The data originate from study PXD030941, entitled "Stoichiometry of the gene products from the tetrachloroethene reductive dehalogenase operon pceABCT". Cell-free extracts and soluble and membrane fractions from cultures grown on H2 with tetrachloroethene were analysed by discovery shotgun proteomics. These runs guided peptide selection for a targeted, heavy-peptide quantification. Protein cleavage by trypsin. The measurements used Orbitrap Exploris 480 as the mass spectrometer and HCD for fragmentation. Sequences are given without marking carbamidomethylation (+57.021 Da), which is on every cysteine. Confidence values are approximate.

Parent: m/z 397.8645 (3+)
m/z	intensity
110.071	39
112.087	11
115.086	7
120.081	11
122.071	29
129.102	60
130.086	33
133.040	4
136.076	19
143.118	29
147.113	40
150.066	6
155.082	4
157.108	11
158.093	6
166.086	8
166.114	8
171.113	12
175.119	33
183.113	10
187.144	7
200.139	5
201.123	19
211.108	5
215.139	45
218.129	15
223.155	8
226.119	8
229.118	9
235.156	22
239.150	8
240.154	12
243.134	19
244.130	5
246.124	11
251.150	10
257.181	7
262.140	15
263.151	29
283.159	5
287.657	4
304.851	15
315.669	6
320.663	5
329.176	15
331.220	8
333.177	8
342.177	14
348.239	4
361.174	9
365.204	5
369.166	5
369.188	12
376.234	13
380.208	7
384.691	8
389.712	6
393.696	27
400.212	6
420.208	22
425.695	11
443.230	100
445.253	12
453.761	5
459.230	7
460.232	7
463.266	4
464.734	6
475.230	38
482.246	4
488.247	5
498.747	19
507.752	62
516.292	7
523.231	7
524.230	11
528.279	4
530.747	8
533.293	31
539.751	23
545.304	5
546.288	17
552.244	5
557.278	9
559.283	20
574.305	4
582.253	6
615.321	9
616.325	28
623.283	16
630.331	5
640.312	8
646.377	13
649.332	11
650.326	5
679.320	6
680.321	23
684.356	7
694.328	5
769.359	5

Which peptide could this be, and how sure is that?
LEVEM(ox)GGERR
Estimated probability: 99%
Runners-up: -

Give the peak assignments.
175.119 = y1 | 331.220 = y2 | 166.114 = y2^2 | 574.305 = y5 | 287.657 = y5^2 | 361.174 = y6^2 | 425.695 = y7^2 | 475.230 = y8^2 | 539.751 = y9^2 | 243.134 = b2 | 157.108 = y1-18 | 158.093 = y1-17 | 557.278 = y5-17 | 329.176 = y6-64^2 | 393.696 = y7-64^2 | 443.230 = y8-64^2 | 507.752 = y9-64^2 | 530.747 = y9-18^2 | 215.139 = a2 | 112.087 = R-17 immonium

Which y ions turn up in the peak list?
y1, y2, y5, y6, y7, y8 and y9.

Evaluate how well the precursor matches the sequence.
By calculation the m/z is 397.8644, which means an error of +0.3 ppm.

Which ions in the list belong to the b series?
b2.

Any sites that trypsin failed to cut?
Uncut after R9; total 1.